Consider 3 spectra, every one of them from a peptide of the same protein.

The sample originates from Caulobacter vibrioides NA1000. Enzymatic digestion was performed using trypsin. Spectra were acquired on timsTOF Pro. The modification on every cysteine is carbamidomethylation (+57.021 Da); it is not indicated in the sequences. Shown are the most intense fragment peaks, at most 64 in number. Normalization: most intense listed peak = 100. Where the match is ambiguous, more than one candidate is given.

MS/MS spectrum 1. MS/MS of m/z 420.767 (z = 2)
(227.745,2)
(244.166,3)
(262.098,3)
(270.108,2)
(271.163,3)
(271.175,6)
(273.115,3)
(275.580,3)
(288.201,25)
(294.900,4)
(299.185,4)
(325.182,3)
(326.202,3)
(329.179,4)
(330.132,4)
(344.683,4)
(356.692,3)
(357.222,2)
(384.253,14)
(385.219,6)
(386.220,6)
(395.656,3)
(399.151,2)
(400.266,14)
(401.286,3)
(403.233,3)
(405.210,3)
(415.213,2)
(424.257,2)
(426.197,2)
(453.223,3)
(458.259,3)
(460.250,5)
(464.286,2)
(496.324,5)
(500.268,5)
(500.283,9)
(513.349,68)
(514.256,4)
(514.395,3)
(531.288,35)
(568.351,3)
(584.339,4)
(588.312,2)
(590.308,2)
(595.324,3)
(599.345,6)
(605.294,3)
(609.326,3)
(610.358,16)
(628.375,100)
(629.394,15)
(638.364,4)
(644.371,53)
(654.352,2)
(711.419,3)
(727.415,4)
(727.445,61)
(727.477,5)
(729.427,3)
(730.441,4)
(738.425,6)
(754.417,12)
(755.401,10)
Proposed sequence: LVDLRPK
Probability correct: 98%
Assigned peaks:
ion	m/z
y2	244.166
y3	400.266
y4	513.349
y5	628.375
y6	727.445
b5++	299.185
y4-NH3	496.324
internal DLR	385.219

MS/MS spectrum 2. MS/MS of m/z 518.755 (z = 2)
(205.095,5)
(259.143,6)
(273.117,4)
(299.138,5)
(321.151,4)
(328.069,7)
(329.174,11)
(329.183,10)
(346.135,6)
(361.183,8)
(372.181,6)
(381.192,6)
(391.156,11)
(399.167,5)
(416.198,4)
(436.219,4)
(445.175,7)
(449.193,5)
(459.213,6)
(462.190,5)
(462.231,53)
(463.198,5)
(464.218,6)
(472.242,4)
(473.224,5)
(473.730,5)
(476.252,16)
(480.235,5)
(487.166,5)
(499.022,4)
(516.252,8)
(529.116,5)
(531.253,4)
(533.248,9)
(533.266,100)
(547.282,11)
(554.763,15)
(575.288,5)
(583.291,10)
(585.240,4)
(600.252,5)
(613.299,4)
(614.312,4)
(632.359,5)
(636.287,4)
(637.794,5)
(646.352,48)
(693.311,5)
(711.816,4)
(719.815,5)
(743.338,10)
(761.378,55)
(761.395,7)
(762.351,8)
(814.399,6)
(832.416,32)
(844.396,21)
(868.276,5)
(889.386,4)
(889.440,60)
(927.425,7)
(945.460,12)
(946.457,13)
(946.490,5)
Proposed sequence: FGADLATADR
Probability correct: 99%
Assigned peaks:
ion	m/z
y3	361.183
y4	462.231
y5	533.266
y6	646.352
y7	761.378
y7++	381.192
y8	832.416
y9	889.440
b2	205.095
b4	391.156
b6	575.288
y2-NH3	273.117
y7-H2O++	372.181
y8-H2O	814.399
y9-H2O++	436.219
b9-H2O	844.396

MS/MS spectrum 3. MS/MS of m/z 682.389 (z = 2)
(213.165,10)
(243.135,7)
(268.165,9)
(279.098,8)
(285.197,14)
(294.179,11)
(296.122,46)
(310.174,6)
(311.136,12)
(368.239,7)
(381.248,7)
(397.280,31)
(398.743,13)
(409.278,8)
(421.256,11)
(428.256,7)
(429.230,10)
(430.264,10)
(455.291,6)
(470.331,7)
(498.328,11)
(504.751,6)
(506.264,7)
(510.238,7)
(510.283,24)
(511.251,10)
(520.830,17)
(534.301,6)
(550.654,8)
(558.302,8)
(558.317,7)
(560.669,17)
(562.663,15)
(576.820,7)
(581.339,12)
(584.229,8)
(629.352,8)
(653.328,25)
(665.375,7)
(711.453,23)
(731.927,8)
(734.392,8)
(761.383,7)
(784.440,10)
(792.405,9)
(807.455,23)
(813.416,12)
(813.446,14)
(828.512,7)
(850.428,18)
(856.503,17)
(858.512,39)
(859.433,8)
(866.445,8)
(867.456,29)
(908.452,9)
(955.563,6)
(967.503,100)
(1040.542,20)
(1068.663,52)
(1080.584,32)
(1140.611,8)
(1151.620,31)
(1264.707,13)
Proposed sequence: VLALTGRFPIYN
Probability correct: 99%
Assigned peaks:
ion	m/z
y2	296.122
y4	506.264
y5	653.328
y7	866.445
y8	967.503
y9	1080.584
y10	1151.620
y11	1264.707
b4	397.280
b5	498.328
b7	711.453
b8	858.512
b9	955.563
b10	1068.663
y2-NH3	279.098
y6-NH3	792.405
b8-NH3++	421.256
a5	470.331

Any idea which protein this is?
Serine hydroxymethyltransferase (glyA, Q9A8J6).

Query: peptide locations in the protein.
FGADLATADR (11-20), LVDLRPK (326-332), VLALTGRFPIYN (418-429).

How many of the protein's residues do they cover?
The covered part amounts to 29 of 429 residues (7%).